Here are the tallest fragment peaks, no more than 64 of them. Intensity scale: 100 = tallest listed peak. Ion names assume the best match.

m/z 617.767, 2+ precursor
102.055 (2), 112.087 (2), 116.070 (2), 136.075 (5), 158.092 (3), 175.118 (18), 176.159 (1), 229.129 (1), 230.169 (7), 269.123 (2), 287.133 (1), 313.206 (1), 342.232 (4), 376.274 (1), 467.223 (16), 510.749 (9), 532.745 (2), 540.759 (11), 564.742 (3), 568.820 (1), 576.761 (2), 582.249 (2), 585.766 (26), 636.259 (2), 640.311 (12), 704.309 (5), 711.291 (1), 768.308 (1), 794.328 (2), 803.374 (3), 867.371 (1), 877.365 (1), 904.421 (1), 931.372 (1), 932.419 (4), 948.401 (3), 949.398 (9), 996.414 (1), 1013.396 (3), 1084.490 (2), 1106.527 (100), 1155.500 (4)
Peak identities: 102.055 (immonium E); 112.087 (immonium R-NH3); 136.075 (immonium Y); 158.092 (y_1-NH3); 175.118 (y_1); 230.169 (tag ion); 287.133 (y_2-NH3); 467.223 (y_3); 582.249 (y_4); 585.766 (prec-CH4SO 2+); 704.309 (b_4-CH4SO); 711.291 (y_5); 768.308 (b_4); 794.328 (y_6-CH4SO); 867.371 (b_5-CH4SO); 931.372 (b_5); 996.414 (b_6-CH4SO)
What it could be:
1) (tmt)-M(ox)M(ox)EDYER 99%
PTMs: a TMT 6/10/11-plex tag on the N-terminus, oxidation on M1 and oxidation on M2; Theoretical neutral mass: 1233.5209 Da; Explained intensity: 34%; Bond coverage: 5 of 6; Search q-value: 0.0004; From protein: Alpha actinin (NEMVEDRAFT_v1g206855, A7S4X0); Location: 271-277; Organism: Nematostella vectensis; Observed mass: 1233.519 Da; Order not fixed by the main ion series: M1-M2

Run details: Sample organism: Nematostella vectensis. Experimental condition: material: decellularized mesoglea (extracellular matrix). Protease for the digest: trypsin. Acquisition was done on Q Exactive.